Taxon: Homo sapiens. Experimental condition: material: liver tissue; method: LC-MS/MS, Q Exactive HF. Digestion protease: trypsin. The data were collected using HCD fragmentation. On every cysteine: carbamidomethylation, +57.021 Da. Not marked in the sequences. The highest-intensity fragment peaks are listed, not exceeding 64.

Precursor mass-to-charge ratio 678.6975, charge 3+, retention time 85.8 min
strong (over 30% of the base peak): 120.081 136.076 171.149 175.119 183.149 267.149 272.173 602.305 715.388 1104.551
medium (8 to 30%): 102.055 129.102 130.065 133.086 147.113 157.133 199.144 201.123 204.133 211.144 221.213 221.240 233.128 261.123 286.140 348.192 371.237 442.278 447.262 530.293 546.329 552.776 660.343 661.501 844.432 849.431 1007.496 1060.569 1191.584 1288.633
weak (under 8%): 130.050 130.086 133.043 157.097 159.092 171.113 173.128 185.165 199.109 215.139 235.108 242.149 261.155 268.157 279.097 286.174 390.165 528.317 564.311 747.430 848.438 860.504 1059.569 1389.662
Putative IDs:
  VVSFLVTPSPYELCAVPR 0.99
Mods: only the fixed ones | Elemental formula: C94H148N22O26S | Monoisotopic mass: 2033.0656 Da | Mass error: +2.5 ppm | Backbone bonds with an ion: 15 of 17 | Protein's organism: Homo sapiens | Order not shown by the fragments: F4-L5
Fragment matches:
- imm. F, 120.081
- y5, 602.305
- a2, 171.149
- y9, 1104.551
- y2, 272.173
- y6, 715.388
- y1, 175.119
- imm. Y, 136.076
- y7, 844.432
- b2, 199.144
- y11, 1288.633
- y9^2, 552.776
- y8, 1007.496
- y4, 442.278
- int(SFL), 348.192
- y10, 1191.584
- int(TPS), 286.140
- imm. E, 102.055
- b5, 546.329
- int(PY), 261.123
- int(VSFL), 447.262
- y3, 371.237
- int(PY-CO), 233.128
- int(VT), 201.123
- int(AV), 171.113
- int(TP), 199.109
- b3, 286.174
- int(SF), 235.108
- imm. C(cam), 133.043
- int(PYE), 390.165
- b5-H2O, 528.317
- int(VT-CO), 173.128
- y12, 1389.662